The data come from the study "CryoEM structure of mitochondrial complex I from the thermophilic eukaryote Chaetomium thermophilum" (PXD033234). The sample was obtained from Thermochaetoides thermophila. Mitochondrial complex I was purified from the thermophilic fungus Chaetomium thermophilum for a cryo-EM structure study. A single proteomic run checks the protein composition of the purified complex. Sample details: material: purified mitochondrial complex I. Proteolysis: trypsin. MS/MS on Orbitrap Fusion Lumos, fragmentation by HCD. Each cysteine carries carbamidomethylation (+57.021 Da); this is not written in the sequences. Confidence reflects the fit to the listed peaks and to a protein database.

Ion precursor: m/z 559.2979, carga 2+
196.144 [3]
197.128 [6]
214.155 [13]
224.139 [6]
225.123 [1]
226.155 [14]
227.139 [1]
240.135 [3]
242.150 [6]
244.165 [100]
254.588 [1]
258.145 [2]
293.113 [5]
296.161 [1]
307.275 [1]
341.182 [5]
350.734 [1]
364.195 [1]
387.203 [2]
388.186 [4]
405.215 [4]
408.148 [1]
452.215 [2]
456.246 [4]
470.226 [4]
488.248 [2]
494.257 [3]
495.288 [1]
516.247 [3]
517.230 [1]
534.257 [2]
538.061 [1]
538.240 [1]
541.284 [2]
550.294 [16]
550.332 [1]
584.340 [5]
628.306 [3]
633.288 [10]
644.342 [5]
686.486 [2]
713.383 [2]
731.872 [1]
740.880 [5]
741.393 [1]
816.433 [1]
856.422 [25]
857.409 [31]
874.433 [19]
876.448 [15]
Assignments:
a2: 214.155
b2-18: 224.139
b2-17: 225.123
y2-18: 226.155
y2-17: 227.139
internal-EK-18: 240.135
b2: 242.150
y2: 244.165
internal-EK: 258.145
internal-YE: 293.113
y3-18: 341.182
b3-18: 387.203
b3-17: 388.186
b3: 405.215
y4: 456.246
internal-EKPD: 470.226
b4-18: 516.247
b4-17: 517.230
b4: 534.257
parent-18^2: 550.294
y5: 584.340
b5-18: 644.342
y6: 713.383
b6-18: 741.393
b7-18: 856.422
b7-17: 857.409
b7: 874.433
y7: 876.448
Best match: QLYEKPDPK [0.99]
Modifications: none; Formula: C51H80N12O16; Calculated mass: 1116.5815 Da; Mass error: -0.2 ppm; Bonds covered: 5 of 8; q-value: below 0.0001; Protein: Large ribosomal subunit protein uL23m (CTHT_0033240, G0S5K1); Position in protein: 141-149; Protein's organism: Chaetomium thermophilum; Observed mass: 1116.581 Da; Stretches of unproven order: Q1-L2, P6-D7, P8-K9